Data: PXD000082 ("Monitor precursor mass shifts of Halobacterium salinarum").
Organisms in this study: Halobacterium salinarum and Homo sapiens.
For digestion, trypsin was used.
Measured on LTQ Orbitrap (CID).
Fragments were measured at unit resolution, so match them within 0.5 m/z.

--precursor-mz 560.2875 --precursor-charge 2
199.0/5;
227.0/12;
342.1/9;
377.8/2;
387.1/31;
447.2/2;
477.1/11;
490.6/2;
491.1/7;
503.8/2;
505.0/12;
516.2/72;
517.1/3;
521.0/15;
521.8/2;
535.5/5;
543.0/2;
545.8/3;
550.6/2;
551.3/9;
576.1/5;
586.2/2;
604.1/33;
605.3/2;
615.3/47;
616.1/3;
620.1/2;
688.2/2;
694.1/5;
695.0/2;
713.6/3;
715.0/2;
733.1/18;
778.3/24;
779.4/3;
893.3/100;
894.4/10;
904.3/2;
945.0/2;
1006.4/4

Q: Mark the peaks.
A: {"199.0": "a2", "227.0": "b2", "342.1": "b3", "387.1": "y3", "505.0": "b4", "516.2": "y4", "517.1": "y4 isotope", "551.3": "precursor-H2O^2", "586.2": "b5-H2O", "604.1": "b5", "605.3": "b5 isotope", "615.3": "y5", "616.1": "y5 isotope", "733.1": "b6", "778.3": "y6", "779.4": "y6 isotope", "893.3": "y7", "894.4": "y7 isotope", "1006.4": "y8"}

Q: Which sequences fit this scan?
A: ILDYVEPDR, probability 0.99

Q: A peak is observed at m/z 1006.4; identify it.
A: m/z: 1006.4 | Ion: y8 | Description: the last 8 residues (LDYVEPDR), charge 1+